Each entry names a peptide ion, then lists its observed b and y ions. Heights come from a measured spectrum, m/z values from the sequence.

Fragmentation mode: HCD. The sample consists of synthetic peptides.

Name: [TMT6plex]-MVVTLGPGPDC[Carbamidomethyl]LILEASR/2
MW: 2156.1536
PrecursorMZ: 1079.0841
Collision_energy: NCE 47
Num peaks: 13
175.119 17 y1
262.151 5 y2
361.211 100 b1
460.279 56 b2
462.231 4 y4
559.348 23 b3
575.315 3 y5
660.395 14 b4
688.399 3 y6
773.479 3 b5
801.483 1 y7
830.501 6 b6
961.514 7 y8

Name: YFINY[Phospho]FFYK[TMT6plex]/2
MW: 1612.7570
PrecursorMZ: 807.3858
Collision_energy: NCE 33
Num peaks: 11
311.139 75 b2
376.276 96 y1
424.223 9 b3
538.266 7 b4
539.339 90 y2
686.407 100 y3
781.296 12 b5
833.476 86 y4
1076.505 34 y5
1190.548 47 y6
1303.633 16 y7

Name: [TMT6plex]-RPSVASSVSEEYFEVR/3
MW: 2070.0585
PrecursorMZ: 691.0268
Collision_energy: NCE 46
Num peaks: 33
175.119 100 y1
193.639 5 b1^2
202.119 1 y3^2
242.166 6 b2^2
274.187 90 y2
285.682 19 b3^2
335.216 8 b4^2
370.734 17 b5^2
386.271 34 b1
403.230 11 y3
414.250 26 b6^2
457.766 32 b7^2
507.301 13 b8^2
550.298 21 y4
550.817 16 b9^2
570.356 9 b3
615.338 16 b10^2
669.424 9 b4
679.859 11 b11^2
713.362 29 y5
740.462 8 b5
827.494 11 b6
842.404 18 y6
843.404 9 y15^2
914.526 18 b7
971.447 7 y7
1013.594 4 b8
1058.479 22 y8
1100.626 2 b9
1157.547 3 y9
1229.669 4 b10
1244.579 2 y10
1358.711 3 b11

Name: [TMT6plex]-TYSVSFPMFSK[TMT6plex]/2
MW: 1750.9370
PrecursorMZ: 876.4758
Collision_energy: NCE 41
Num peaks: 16
331.218 64 b1
376.276 77 y1
463.308 51 y2
494.281 54 b2
581.313 100 b3
610.376 35 y3
680.382 49 b4
741.417 12 y4
767.414 73 b5
838.469 83 y5
914.482 18 b6
985.538 12 y6
1072.570 14 y7
1142.575 3 b8
1171.638 3 y8
1258.670 2 y9

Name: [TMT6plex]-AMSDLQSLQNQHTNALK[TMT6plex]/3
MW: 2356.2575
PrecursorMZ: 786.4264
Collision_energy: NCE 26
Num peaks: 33
301.207 18 b1
376.276 86 y1
432.248 14 b2
456.777 86 y6^2
489.360 55 y2
519.280 5 b3
520.806 14 y7^2
560.397 41 y3
577.828 50 y8^2
634.307 59 b4
641.857 18 y9^2
674.440 100 y4
698.399 14 y10^2
741.915 23 y11^2
747.391 32 b5
791.896 73 b12^2
805.944 5 y12^2
842.420 64 b13^2
862.486 45 y13^2
875.449 41 b6
899.441 27 b14^2
912.546 77 y6
934.960 45 b15^2
962.481 27 b7
991.502 32 b16^2
1029.036 9 y16^2
1040.605 14 y7
1075.566 32 b8
1154.648 23 y8
1203.624 27 b9
1282.707 5 y9
1317.667 18 b10
1445.726 27 b11

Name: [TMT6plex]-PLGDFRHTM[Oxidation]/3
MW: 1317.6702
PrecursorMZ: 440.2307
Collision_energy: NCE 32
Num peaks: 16
166.053 17 y1
267.101 8 y2
327.223 2 b1
354.168 20 y5^2
404.160 2 y3
440.307 9 b2
458.266 34 b6^2
497.328 11 b3
526.796 20 b7^2
577.319 3 b8^2
612.355 100 b4
707.329 2 y5
759.424 4 b5
879.378 3 y7
915.525 5 b6
992.462 1 y8

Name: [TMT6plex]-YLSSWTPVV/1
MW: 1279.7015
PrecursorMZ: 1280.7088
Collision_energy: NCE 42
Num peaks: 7
217.155 3 y2
314.207 3 y3
393.234 100 b1
506.318 46 b2
593.350 54 b3
680.382 30 b4
866.461 3 b5